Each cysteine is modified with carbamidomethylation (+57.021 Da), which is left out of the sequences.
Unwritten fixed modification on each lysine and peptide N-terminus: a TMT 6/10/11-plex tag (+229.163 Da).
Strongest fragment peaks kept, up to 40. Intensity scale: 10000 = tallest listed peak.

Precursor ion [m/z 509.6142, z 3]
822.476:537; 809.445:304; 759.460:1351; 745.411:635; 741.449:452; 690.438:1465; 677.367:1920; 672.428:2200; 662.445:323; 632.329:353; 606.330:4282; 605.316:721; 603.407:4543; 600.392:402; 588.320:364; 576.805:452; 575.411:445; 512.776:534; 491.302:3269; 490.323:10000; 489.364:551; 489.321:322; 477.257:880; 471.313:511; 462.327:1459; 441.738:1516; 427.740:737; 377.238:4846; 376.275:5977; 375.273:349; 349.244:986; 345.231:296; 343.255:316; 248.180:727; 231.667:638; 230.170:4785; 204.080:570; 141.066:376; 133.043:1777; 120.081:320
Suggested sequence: FILSCADDK - 99%
Modified residues: only the fixed ones
Calculated mass: 1525.8216 Da
Error: -0.5 ppm
Matched intensity: 78%
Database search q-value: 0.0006
Protein match: Platelet-activating factor acetylhydrolase IB subunit beta (PAFAH1B1, P43034)
Protein positions: 352-360
Protein's organism: Homo sapiens
Peak annotations: Imm-F 120.08, Imm-C(cam) 133.04, cleaved tag 230.17, a1 349.24, y1 376.28, b1 377.24, a2 462.33, b2 490.32, y2 491.30, a3 575.41, y3-H2O 588.32, b3 603.41, y3 606.33, a4 662.45, b4-H2O 672.43, y4 677.37, b4 690.44

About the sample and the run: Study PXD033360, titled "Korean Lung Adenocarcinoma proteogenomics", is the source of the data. The origin of the sample is Homo sapiens. Conditions of this sample: material: lung tissue; clinical group: never-smoker lung adenocarcinoma without EGFR or ALK alteration; extract: tryptic peptides, high-pH reversed-phase fraction, global proteome; fraction: 14. Digestion enzyme: trypsin. Instrument: Q Exactive (fragmentation by HCD).